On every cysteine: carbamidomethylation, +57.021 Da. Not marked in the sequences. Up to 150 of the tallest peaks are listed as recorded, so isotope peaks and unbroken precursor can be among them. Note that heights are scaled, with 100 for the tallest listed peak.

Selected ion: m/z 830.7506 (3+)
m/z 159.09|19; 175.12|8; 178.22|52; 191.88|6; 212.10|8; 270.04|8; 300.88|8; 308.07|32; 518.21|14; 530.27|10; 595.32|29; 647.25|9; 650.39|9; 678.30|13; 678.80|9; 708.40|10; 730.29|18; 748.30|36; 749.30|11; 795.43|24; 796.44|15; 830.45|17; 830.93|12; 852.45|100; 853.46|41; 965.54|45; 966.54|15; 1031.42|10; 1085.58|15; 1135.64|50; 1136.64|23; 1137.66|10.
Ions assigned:
* 175.12 = y1 +R
* 595.32 = y5
* 708.40 = y6 +L
* 795.43 = y7 +S
* 852.45 = y8 +G
* 965.54 = y9 +I
* 1135.64 = y11 +GL
* 308.07 = b2 +M(ox)C
* 518.21 = b4 +PI
* 647.25 = b5 +E
* 748.30 = b6 +T
* 1031.42 = b9 +PEG
* 730.29 = b6-H2O
* 212.10 = int PN
* 749.30 = b6 M+1
* 796.44 = y7 M+1
* 853.46 = y8 M+1
* 966.54 = y9 M+1
* 1136.64 = y11 M+1
Candidate peptides: {"M(ox)CPIETPEGPNIGLIGSLSVYAR": "99%"}
PTMs: oxidation on M1
Chemical formula: C108H176N28O35S2
Calculated mass: 2489.2294 Da
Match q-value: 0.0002
Protein match: DNA-directed RNA polymerase subunit beta (rpoB, P60281)
Order taken from the database: M1-C2, P3-I4, P7-G9, P10-I12, G13-L14, S19-A22

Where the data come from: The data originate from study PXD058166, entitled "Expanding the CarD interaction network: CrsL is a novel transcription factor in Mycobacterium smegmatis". Species sampled: Mycolicibacterium smegmatis. Sample details: material: cells; genotype: CarD-FLAG; treatment: anhydrotetracycline induction; dose: 1 ng/mL anhydrotetracycline; time: stationary phase (24 h); medium: Middlebrook 7H9 with 0.2% glycerol and 0.05% Tween 80; extract: anti-FLAG immunoprecipitation eluate. Protease used: trypsin. Peptides were fragmented with HCD and the spectra were recorded on Orbitrap Fusion Lumos.